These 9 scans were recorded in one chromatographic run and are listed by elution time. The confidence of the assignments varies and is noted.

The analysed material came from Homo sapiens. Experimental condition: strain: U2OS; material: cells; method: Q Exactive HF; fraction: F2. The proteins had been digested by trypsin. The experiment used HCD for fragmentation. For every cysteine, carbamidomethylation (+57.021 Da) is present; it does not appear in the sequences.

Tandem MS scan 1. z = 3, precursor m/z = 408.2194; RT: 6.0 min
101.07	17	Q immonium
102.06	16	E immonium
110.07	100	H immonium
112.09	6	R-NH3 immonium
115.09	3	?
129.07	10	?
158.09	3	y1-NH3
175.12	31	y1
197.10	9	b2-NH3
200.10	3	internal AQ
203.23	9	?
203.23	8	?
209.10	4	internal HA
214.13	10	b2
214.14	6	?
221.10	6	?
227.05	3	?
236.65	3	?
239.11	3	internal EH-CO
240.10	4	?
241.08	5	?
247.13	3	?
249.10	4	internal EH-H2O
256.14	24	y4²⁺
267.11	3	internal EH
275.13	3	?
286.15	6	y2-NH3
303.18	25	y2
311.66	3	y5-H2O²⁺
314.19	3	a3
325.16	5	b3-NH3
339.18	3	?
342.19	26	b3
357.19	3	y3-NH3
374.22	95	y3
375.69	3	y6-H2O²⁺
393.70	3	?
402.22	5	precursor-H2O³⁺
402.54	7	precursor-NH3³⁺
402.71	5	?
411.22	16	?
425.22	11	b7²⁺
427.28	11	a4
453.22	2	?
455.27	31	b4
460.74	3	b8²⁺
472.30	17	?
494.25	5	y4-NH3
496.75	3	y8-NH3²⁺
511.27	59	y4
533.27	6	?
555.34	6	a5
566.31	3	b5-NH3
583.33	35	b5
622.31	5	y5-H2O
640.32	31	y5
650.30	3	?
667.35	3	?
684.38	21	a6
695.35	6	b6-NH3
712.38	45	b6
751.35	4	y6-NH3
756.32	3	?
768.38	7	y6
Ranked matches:
1) GRQLQEHAQR (secure, 99%)
Mods: none | Mass error: +3.0 ppm | Backbone bonds with an ion: 8 of 9 | Protein match: Zinc finger and BTB domain-containing protein 1 (ZBTB1, Q9Y2K1) | Taxon: Homo sapiens | Precursor neutral mass: 1221.636 Da

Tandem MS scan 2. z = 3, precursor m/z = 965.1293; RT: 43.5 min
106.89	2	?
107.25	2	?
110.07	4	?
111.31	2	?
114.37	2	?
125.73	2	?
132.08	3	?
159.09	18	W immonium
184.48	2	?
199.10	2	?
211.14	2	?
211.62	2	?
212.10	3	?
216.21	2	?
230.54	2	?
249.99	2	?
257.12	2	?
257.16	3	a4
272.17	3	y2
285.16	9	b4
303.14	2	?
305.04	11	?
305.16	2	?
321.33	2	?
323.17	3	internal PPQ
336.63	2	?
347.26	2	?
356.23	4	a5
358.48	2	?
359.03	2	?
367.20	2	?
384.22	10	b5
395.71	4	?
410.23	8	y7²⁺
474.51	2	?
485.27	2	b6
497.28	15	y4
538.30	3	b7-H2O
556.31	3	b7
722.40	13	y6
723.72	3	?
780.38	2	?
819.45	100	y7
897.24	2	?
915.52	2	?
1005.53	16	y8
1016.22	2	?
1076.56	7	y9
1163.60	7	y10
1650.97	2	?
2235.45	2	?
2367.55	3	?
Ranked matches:
1) GGGLVTASGGGSTNNNAGGEASAWPPQPQPR via the M+1 peak (favoured, 75%)
2) other (outside chance, 25%)
Precursor neutral mass: 2892.366 Da (M+1 peak)

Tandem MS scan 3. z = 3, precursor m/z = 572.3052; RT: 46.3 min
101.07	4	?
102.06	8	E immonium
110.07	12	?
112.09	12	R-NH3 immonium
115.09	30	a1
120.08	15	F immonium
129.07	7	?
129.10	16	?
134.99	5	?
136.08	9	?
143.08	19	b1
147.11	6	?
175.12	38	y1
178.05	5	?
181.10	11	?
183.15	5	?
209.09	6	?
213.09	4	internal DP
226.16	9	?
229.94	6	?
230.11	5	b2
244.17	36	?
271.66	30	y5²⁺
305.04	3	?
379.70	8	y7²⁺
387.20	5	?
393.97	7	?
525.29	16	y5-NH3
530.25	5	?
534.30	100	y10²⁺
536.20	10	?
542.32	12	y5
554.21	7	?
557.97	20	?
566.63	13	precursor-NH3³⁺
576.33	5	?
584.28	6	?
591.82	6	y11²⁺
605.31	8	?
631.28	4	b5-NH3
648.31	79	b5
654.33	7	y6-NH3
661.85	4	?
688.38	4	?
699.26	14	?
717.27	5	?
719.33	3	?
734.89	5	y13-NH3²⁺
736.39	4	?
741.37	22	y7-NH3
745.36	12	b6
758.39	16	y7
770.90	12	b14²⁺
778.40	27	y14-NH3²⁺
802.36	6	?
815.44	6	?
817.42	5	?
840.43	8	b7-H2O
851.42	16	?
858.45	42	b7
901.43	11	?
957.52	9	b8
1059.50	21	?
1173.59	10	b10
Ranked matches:
1) (+43.01)-VSFRDPLVSEGGPRR (secure, 99%)
Mods: carbamylation on the N-terminus | Mass error: +1.6 ppm | Backbone bonds with an ion: 9 of 14 | Protein match: Prickle planar cell polarity protein 3 (PRICKLE3, O43900) | Taxon: Homo sapiens | Precursor neutral mass: 1713.894 Da

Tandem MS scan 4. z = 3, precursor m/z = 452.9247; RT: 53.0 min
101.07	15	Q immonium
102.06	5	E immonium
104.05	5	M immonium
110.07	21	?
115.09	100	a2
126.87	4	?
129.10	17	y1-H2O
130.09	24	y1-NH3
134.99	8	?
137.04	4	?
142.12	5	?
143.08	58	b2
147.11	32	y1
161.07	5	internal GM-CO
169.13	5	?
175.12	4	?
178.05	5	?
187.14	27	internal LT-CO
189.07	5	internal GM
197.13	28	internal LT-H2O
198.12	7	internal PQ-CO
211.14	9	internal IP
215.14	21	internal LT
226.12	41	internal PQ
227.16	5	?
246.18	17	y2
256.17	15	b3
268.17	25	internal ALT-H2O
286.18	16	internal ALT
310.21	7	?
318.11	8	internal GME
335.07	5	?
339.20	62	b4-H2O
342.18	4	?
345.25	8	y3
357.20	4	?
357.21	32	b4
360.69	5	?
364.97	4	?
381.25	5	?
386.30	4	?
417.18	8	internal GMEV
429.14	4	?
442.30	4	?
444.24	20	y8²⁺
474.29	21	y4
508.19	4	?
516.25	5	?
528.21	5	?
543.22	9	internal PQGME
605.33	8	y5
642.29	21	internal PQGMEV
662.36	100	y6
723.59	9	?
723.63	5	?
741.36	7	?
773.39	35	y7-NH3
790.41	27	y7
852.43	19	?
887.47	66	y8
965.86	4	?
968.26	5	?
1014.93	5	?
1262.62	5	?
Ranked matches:
1) AALTIPQGMEVVK (secure, 99%)
Mods: none | Mass error: +2.9 ppm | Backbone bonds with an ion: 11 of 12 | Protein match: PR domain-containing protein 11 (PRDM11, Q9NQV5) | Taxon: Homo sapiens | Precursor neutral mass: 1355.752 Da

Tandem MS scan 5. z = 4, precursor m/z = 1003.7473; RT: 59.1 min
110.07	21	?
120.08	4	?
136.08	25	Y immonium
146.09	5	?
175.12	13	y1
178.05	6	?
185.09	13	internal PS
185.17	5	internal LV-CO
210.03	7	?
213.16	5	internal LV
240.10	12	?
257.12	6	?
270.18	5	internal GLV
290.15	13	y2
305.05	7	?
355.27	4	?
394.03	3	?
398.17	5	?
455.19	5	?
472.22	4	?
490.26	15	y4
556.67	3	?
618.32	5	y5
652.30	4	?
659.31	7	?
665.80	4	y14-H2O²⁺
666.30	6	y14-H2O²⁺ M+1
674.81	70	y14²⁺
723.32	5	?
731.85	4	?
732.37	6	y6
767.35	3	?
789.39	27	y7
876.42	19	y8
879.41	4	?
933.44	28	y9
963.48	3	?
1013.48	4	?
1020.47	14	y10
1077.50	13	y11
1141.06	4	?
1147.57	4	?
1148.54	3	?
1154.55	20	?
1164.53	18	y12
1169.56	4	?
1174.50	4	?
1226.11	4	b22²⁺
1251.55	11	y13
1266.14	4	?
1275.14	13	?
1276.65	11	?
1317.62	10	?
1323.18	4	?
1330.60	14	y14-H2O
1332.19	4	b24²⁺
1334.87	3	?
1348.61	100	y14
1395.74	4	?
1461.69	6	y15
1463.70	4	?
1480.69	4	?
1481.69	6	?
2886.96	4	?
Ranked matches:
1) ETNKGNGQGEDRNLLYYSKLGLVIPSSGSGSGNQSIDR via the M+1 peak (favoured, 75%)
2) ETNKGN(+0.98)GQGEDRNLLYYSKLGLVIPSSGSGSGNQSIDR (outside chance, 10%)
3) other (outside chance, 15%)
Protein match: Zinc finger and BTB domain-containing protein 21 (ZBTB21, Q9ULJ3) | Taxon: Homo sapiens | Precursor neutral mass: 4010.960 Da (M+1 peak)

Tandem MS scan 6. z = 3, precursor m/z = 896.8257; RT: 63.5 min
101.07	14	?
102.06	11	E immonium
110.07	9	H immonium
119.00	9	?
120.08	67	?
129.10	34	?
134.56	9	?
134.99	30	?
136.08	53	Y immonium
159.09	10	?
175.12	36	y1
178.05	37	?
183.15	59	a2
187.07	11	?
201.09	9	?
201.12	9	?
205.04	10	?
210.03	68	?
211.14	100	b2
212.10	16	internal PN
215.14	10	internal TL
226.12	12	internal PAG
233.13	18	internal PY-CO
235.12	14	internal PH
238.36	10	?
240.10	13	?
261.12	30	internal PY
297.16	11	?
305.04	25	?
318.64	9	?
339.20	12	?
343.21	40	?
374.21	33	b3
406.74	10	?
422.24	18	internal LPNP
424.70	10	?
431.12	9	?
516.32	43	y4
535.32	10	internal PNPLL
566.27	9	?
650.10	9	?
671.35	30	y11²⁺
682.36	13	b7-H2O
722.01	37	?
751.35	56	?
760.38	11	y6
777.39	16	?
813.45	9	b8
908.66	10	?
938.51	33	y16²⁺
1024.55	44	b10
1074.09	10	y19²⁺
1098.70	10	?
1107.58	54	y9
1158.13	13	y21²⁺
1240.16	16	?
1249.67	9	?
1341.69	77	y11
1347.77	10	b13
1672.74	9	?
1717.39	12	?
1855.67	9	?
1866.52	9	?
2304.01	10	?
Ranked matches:
1) IPYPAGTLPNPLLPHPLHEN(+0.98)EVLR (probable, 90%)
Mods: deamidation on N20 | Mass error: +4.4 ppm | Backbone bonds with an ion: 10 of 23 | Protein match: Atrophin-1 (ATN1, P54259) | Taxon: Homo sapiens | Precursor neutral mass: 2687.455 Da

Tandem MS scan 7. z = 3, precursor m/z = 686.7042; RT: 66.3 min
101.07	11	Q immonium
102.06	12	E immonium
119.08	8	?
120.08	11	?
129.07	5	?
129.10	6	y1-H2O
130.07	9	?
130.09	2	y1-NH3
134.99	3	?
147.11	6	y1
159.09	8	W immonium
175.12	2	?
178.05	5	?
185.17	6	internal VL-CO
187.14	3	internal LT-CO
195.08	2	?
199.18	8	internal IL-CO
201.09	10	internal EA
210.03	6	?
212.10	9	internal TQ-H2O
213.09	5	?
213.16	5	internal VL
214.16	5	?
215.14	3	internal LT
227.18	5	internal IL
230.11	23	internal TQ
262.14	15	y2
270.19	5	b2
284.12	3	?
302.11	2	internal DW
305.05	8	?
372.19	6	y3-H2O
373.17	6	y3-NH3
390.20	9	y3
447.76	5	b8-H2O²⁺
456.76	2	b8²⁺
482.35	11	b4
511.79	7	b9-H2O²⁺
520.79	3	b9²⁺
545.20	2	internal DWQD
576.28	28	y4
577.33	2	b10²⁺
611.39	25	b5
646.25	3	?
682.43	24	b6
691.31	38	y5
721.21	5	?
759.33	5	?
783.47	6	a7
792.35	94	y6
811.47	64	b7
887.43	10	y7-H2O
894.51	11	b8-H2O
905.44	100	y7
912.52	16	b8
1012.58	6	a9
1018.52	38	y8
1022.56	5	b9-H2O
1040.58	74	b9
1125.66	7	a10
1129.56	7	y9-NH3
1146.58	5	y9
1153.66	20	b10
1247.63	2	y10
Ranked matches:
1) LRVLEAETQILTDWQDK (secure, 99%)
Mods: none | Mass error: +5.6 ppm | Backbone bonds with an ion: 14 of 16 | Protein match: Transcriptional adapter 3 (TADA3, O75528) | Taxon: Homo sapiens | Precursor neutral mass: 2057.091 Da

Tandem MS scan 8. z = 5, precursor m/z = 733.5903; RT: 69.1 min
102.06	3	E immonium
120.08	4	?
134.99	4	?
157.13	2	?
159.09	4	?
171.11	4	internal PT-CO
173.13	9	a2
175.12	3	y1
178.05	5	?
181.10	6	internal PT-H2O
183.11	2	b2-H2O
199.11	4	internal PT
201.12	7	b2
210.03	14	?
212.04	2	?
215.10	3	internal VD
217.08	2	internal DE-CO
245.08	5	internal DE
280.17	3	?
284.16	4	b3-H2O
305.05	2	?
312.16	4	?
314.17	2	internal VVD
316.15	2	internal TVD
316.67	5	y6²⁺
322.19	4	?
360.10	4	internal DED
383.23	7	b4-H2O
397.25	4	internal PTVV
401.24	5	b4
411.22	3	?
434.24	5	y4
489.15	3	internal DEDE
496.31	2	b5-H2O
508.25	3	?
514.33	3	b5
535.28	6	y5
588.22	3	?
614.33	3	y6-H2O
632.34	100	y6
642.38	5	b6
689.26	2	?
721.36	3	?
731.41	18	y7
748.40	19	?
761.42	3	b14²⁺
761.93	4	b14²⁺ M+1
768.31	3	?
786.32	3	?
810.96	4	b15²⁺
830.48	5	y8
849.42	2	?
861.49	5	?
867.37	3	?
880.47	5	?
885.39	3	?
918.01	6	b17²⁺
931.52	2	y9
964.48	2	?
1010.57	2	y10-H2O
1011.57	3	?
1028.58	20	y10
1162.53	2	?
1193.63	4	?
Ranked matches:
1) ISTVIQPLRQNAAEVVDLTVDEDEPTVVPTTSAR (probable, 90%)
Mods: none | Mass error: +4.0 ppm | Backbone bonds with an ion: 15 of 33 | Protein match: E3 ubiquitin-protein ligase Arkadia (RNF111, Q6ZNA4) | Taxon: Homo sapiens | Precursor neutral mass: 3662.915 Da

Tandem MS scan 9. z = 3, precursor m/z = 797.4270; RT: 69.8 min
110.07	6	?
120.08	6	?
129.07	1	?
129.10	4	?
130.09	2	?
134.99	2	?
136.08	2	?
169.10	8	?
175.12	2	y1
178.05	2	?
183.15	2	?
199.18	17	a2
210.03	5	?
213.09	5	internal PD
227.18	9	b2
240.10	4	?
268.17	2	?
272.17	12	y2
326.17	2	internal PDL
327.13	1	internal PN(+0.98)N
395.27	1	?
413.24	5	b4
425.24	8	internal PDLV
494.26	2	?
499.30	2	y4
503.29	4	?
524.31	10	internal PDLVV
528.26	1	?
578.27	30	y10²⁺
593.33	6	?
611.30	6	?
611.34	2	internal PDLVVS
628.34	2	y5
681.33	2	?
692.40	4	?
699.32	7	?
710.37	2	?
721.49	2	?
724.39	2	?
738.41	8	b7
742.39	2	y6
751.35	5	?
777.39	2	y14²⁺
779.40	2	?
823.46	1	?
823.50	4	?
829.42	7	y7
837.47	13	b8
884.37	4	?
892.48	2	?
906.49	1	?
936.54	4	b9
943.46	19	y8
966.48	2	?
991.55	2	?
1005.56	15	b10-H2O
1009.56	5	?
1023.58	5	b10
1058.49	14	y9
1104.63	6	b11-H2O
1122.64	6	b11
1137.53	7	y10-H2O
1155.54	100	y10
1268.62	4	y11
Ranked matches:
1) LIGEPDLVVSVIPN(+0.98)NSNENIPR (secure, 98%)
Mods: deamidation on N14 | Mass error: +4.3 ppm | Backbone bonds with an ion: 16 of 21 | Protein match: RecQ-mediated genome instability protein 1 (RMI1, Q9H9A7) | Taxon: Homo sapiens | Precursor neutral mass: 2389.259 Da